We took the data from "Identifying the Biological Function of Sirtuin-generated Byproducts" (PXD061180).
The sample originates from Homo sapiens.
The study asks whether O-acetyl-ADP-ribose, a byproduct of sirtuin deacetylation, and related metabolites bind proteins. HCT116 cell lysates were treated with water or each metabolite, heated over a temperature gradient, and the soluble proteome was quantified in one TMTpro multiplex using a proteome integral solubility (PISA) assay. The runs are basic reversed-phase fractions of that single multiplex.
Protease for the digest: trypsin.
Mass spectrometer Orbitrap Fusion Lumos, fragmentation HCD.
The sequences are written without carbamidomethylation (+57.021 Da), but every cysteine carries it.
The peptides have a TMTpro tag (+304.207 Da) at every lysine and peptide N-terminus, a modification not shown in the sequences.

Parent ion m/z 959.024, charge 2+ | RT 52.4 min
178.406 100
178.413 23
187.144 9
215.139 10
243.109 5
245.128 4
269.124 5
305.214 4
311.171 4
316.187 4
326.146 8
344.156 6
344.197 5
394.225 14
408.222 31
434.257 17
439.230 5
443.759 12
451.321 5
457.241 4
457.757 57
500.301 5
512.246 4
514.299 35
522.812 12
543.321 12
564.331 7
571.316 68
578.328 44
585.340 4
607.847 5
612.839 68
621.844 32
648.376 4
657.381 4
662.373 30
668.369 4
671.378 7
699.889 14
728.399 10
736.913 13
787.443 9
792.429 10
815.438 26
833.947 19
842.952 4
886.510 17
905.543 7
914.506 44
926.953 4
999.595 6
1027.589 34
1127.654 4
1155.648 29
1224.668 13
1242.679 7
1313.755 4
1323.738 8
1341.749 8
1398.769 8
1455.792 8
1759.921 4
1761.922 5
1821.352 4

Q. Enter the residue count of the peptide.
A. It has 15 residues.

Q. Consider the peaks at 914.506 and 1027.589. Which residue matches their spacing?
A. It works out to 113.083, which fits leucine or isoleucine (L/I) (residue mass 113.084).

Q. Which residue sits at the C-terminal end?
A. Threonine, T.

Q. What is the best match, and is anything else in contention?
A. EHPFVLQSVGGQTLT
Confidence in the match: 0.99
Alternative assignments: none

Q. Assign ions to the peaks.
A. 215.139 -> y2-H2O, 243.109 -> int GGQ, 245.128 -> int PF, 305.214 -> whole tag, 316.187 -> y3-H2O, 344.156 -> int GGQT, 344.197 -> int PFV, 434.257 -> b1, 543.321 -> a2, 571.316 -> b2, 578.328 -> b7++, 585.340 -> int PFVLQ, 612.839 -> b8-H2O++, 621.844 -> b8++, 662.373 -> b9-H2O++, 668.369 -> b3, 671.378 -> b9++, 699.889 -> b10++, 728.399 -> b11++, 787.443 -> a4, 792.429 -> b12++, 815.438 -> b4, 833.947 -> b13-H2O++, 842.952 -> b13++, 886.510 -> a5, 914.506 -> b5, 999.595 -> a6, 1027.589 -> b6, 1127.654 -> a7, 1155.648 -> b7, 1224.668 -> b8-H2O, 1242.679 -> b8, 1313.755 -> a9, 1323.738 -> b9-H2O, 1341.749 -> b9, 1398.769 -> b10, 1455.792 -> b11